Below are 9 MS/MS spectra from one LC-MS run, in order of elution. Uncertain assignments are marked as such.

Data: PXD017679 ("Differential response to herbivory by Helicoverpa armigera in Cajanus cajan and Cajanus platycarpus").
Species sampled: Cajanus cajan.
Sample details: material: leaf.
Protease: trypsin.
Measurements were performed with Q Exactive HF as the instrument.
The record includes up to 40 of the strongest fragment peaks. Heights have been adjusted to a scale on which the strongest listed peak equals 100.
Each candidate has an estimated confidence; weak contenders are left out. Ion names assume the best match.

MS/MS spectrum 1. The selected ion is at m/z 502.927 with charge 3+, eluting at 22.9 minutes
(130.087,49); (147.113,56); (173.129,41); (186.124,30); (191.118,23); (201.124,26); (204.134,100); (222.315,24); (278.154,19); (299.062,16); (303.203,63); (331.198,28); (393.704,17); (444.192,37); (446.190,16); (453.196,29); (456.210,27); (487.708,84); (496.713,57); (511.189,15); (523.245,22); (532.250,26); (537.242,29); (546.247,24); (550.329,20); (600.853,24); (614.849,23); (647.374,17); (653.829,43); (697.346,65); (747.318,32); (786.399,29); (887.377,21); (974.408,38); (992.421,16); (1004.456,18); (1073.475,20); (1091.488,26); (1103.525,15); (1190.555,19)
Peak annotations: y1-NH3 at 130.087 | y1 at 147.113 | a2 at 173.129 | y2-H2O at 186.124 | b2 at 201.124 | y2 at 204.134 | y3 at 303.203 | y7 at 647.374 | y13^2 at 653.829 | y14^2 at 697.346 | b10 at 1004.456
Peptide call: LSGGDHVH[Carbamidomethyl]SGTVVGK
Estimated probability: 0.40
Alternatives: LSGGDH[Carbamidomethyl]VHSGTVVGK (prob. 0.35); none of these (prob. 0.25)
Observed mass: 1505.759 Da

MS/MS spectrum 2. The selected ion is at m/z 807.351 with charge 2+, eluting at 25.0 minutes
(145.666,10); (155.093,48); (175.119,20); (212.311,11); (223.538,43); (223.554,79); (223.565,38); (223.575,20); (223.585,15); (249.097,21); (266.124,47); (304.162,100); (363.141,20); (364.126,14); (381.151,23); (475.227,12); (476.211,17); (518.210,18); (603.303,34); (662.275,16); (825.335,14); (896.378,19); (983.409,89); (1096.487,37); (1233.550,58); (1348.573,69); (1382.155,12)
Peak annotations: y1 at 175.119 | b2-NH3 at 249.097 | b2 at 266.124 | y2 at 304.162 | b3-H2O at 363.141 | b3-NH3 at 364.126 | b3 at 381.151 | y4 at 476.211 | b4 at 518.210 | y6 at 662.275 | y7 at 825.335 | y8 at 896.378 | y9 at 983.409 | y10 at 1096.487 | y11 at 1233.550 | y12 at 1348.573
Peptide call: HQDHISAYGEGN[Deamidated]ER
Estimated probability: 0.99
Alternatives: none in contention
Monoisotopic mass: 1612.6866 Da; Observed mass: 1612.687 Da

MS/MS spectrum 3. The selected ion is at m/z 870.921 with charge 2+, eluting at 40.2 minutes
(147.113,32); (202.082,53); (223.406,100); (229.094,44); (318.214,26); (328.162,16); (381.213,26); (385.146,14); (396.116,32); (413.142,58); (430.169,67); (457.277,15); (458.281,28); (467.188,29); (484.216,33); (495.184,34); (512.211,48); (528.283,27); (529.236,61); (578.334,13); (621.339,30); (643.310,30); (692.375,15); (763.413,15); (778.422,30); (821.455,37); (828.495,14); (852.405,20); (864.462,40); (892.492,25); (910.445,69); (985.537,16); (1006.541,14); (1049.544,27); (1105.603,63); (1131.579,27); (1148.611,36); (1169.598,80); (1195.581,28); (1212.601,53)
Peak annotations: y1 at 147.113 | b2 at 202.082 | y2 at 318.214 | internal NNV at 328.162 | b4-NH3 at 413.142 | b4 at 430.169 | b5-NH3 at 512.211 | b5 at 529.236 | y5 at 621.339 | y6 at 692.375 | y7 at 763.413 | y8 at 864.462 | y10-CH4SO at 985.537 | y10 at 1049.544 | y11-CH4SO at 1148.611 | y11-NH3 at 1195.581 | y11 at 1212.601
Peptide call: SNNNVYNATAAGM[Oxidation]VK[Carbamyl]K
Estimated probability: 0.85
Alternatives: SNNNVYNATAAGM[Oxidation]VKK[Carbamyl] (prob. 0.05)
Monoisotopic mass: 1739.8261 Da; Observed mass: 1739.827 Da

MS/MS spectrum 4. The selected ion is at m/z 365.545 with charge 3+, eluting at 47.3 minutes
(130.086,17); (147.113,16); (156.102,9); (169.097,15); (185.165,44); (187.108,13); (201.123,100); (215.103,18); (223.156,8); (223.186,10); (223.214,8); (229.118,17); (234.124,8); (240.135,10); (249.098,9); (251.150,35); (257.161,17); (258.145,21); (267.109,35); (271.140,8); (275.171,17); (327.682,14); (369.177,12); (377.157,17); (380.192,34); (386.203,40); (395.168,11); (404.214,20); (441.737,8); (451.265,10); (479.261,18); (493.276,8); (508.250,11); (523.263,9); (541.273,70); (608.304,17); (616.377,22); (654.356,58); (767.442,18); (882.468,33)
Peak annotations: no assignments
Peptide call: no reliable match
Observed mass: 1093.613 Da

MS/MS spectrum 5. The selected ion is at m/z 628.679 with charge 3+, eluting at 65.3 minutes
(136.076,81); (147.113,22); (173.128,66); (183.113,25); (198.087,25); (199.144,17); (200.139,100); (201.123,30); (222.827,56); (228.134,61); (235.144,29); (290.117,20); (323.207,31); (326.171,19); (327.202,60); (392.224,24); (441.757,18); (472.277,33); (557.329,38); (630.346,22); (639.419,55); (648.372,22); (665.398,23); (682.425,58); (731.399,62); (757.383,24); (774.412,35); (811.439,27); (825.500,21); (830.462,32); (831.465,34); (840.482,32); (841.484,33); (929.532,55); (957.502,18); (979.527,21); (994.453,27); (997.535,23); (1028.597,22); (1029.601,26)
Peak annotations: immonium Y at 136.076 | y1 at 147.113 | b3 at 323.207 | internal PLD at 326.171 | b6 at 648.372 | y6-NH3 at 757.383 | y6 at 774.412 | b7 at 811.439 | y8-NH3 at 957.502 | b9-H2O at 979.527 | b9 at 997.535
Peptide call: PPKPLDYVSINENVK[Carbamyl]K
Estimated probability: 0.35
Alternatives: none of these (prob. 0.65)
Observed mass: 1883.015 Da

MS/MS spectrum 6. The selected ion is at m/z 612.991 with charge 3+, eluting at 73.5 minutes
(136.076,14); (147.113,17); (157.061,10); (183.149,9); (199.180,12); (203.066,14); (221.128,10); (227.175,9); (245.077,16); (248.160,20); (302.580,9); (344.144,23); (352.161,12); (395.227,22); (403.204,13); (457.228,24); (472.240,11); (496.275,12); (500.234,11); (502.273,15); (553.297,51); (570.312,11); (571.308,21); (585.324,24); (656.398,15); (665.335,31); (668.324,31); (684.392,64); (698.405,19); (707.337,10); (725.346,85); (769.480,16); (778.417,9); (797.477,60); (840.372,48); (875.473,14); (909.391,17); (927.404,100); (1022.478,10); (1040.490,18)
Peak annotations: y1 at 147.113 | internal LL-CO at 199.180 | internal SD at 203.066 | internal LL at 227.175 | internal DE at 245.077 | y2 at 248.160 | internal DEV at 344.144 | y3 at 395.227 | internal DEVL at 457.228 | b4 at 472.240 | y4 at 496.275 | y5 at 553.297 | b5 at 571.308 | b11^2 at 585.324 | a6 at 656.398 | y6 at 668.324 | b6 at 684.392 | y7-H2O at 707.337 | y7 at 725.346 | a7 at 769.480 | b7 at 797.477 | y8 at 840.372 | y9-H2O at 909.391 | y9 at 927.404 | y10-H2O at 1022.478 | y10 at 1040.490
Peptide call: VKDEVLLLSDGN[Deamidated]GTFTK
Estimated probability: 0.99
Alternatives: none in contention
Monoisotopic mass: 1835.9517 Da; Observed mass: 1835.951 Da

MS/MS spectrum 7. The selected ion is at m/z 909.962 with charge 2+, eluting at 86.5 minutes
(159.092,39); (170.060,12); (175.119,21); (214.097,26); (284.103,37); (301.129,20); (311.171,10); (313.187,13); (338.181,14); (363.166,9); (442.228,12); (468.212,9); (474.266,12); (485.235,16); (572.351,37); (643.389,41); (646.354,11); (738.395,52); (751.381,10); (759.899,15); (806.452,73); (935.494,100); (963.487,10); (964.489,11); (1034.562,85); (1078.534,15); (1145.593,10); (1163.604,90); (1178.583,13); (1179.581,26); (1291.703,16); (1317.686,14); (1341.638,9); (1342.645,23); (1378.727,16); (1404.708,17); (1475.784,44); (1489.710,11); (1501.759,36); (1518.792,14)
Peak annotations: no assignments
Peptide call: no confident match
Observed mass: 1817.909 Da

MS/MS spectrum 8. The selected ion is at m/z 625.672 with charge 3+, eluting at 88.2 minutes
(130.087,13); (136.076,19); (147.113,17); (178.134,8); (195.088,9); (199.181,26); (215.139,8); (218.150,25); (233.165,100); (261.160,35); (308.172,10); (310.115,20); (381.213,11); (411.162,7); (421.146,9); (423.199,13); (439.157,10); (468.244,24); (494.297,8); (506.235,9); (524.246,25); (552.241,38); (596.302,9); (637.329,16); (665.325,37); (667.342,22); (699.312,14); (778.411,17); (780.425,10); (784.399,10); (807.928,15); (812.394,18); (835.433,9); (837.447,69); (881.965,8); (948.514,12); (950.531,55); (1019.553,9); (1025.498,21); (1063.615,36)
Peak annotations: no assignments
Peptide call: unassigned
Observed mass: 1873.994 Da

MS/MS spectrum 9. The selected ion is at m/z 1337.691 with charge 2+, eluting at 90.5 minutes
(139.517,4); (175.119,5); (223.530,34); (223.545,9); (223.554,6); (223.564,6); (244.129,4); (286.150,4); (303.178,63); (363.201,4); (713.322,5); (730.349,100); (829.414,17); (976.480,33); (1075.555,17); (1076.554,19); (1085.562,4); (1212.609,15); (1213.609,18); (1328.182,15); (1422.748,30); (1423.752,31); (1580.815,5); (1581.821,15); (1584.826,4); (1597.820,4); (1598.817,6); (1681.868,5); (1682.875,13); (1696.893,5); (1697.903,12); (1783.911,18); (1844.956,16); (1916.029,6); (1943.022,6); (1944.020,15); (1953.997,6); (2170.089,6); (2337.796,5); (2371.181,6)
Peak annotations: y1 at 175.119 | internal SGV at 244.129 | y2-NH3 at 286.150 | y2 at 303.178 | y6-NH3 at 713.322 | y6 at 730.349 | y7 at 829.414 | y8 at 976.480 | y9 at 1075.555 | y9 iso1 at 1076.554 | y10 at 1212.609 | y10 iso1 at 1213.609 | p-NH3^2 at 1328.182 | y12 at 1422.748 | y12 iso1 at 1423.752 | y14 at 1580.815 | y14 iso1 at 1581.821 | b16 at 1597.820 | b16 iso1 at 1598.817 | y15 at 1681.868 | y15 iso1 at 1682.875 | b17 at 1696.893 | b17 iso1 at 1697.903 | b19 at 1943.022 | b19 iso1 at 1944.020
Peptide call: IFSGVSEGLTTGTPIHVFVPNTDQR picked at isotope +2
Estimated probability: 0.90
Alternatives: none in contention
Monoisotopic mass: 2671.3606 Da; Observed mass: 2673.367 Da (M+2 peak)